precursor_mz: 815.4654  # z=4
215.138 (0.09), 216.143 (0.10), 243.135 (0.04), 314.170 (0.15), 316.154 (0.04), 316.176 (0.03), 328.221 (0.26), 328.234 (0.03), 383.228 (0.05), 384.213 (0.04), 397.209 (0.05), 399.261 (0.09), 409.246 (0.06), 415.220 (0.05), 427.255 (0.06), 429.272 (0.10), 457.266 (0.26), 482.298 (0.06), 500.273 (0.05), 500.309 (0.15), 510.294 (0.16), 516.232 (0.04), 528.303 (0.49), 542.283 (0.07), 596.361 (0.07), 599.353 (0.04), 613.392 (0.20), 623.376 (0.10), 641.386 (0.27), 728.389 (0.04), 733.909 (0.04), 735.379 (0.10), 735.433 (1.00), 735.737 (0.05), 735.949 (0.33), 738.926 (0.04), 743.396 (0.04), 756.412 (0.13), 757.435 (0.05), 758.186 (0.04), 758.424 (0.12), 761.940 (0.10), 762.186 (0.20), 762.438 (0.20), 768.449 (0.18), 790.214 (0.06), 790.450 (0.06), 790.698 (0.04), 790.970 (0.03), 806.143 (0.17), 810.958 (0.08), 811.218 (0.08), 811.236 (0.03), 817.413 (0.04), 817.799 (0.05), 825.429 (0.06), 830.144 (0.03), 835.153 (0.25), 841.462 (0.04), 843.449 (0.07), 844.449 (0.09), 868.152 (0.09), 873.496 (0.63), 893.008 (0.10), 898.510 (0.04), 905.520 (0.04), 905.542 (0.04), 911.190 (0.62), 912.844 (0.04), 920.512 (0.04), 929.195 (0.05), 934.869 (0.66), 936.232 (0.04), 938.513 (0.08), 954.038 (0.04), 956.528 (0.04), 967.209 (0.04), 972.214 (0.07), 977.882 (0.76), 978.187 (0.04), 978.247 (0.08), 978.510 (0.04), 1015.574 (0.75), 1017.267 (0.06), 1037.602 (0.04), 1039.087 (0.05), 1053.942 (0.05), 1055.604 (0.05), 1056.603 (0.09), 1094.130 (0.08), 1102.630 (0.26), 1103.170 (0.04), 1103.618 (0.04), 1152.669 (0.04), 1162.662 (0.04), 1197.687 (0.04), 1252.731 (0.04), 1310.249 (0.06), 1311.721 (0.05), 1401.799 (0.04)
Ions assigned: y26^3+ 977.88 | y27^3+ 1015.57 | y25^3+ 934.87 | y23^3+ 873.50 | y24^3+ 911.19 | b5 528.30 | b6 641.39 | b4 457.27 | b3 328.22 | y22^3+ 835.15 | y27^4+ isotope 762.19 | y27^4+ 2nd isotope 762.44 | a6 613.39 | b5-H2O 510.29 | a5 500.31 | internal LEA 314.17 | b7 756.41 | a4 429.27 | b6-H2O 623.38 | y27^4+ 761.94 | y7-H2O 844.45 | b2 215.14 | parent-NH3^4+ 811.22 | parent-H2O^4+ 810.96 | internal LLEA 427.26 | y3 409.25 | b20-H2O^2+ 1055.60 | internal LE 243.14 | y25^2+ 1401.80 | b14^2+ 738.93
Assignment: TLLEALDAVIPPSRPTDKPLRLPLQDVYK
Assignment confidence: 0.90
Molecular formula: C149H248N38O43
Matched intensity: 57%

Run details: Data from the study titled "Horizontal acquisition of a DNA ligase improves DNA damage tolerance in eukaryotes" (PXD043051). The sample is from Adineta vaga. Bdelloid rotifer Adineta vaga was exposed to X-ray radiation and its soluble proteome was compared with non-irradiated animals at several times after irradiation. The aim was to find proteins induced by ionizing radiation, such as a horizontally acquired DNA ligase. The protease here was trypsin. Run on timsTOF Pro.